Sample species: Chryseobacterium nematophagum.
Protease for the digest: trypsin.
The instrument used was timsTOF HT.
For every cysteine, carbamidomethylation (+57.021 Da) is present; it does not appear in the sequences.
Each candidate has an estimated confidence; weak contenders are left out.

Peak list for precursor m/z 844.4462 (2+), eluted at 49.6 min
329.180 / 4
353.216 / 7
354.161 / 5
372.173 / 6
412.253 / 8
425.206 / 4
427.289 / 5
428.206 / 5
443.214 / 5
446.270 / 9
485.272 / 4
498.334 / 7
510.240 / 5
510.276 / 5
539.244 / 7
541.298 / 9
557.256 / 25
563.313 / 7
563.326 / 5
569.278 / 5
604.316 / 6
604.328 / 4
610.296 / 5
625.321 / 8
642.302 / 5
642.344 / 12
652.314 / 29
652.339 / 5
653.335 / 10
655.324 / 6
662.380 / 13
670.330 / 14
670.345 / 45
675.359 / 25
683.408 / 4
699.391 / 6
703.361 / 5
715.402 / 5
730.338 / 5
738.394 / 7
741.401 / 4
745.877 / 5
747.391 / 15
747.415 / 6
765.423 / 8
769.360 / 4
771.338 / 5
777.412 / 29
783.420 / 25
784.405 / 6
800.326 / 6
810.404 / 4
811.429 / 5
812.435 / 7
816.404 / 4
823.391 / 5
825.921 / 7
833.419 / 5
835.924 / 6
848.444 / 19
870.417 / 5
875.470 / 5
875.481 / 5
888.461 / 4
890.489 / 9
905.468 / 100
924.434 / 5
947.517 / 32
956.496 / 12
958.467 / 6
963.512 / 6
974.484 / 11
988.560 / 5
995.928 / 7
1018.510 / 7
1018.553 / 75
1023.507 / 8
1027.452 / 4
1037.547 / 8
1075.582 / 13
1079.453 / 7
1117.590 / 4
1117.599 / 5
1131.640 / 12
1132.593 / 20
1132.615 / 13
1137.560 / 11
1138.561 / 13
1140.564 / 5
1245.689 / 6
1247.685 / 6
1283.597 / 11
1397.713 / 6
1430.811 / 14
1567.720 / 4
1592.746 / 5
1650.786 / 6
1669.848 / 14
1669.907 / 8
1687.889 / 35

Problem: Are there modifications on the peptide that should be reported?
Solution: No modification to report.

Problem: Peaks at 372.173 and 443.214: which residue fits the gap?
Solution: Observed difference: 71.041. Matching residue: alanine (A). Residue mass: 71.037.

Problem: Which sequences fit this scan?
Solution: EEIANIIGTATESAIR
Estimated confidence: 99%

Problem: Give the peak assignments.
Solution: 446.27: y4, 747.39: y7, 848.44: y8, 905.47: y9, 1018.55: y10, 1131.64: y11, 1245.69: y12, 715.40: y14^2+, 372.17: b3, 443.21: b4, 557.26: b5, 670.35: b6, 783.42: b7, 354.16: b3-H2O, 425.21: b4-H2O, 539.24: b5-H2O, 652.34: b6-H2O, 765.42: b7-H2O, 642.34: a6, 835.92: parent-NH3^2+, 1687.89: parent, 412.25: internal IANI
Likely interfering peptide: LGVTNPGTAYYM[Oxidation]LGGAGLDVTSVTR [z=3] - 485.27: b5, 563.31: y5, 662.38: y6, 777.41: y7, 811.43: b9, 890.49: y8, 947.52: y9, 1132.59: y12, 1137.56: b11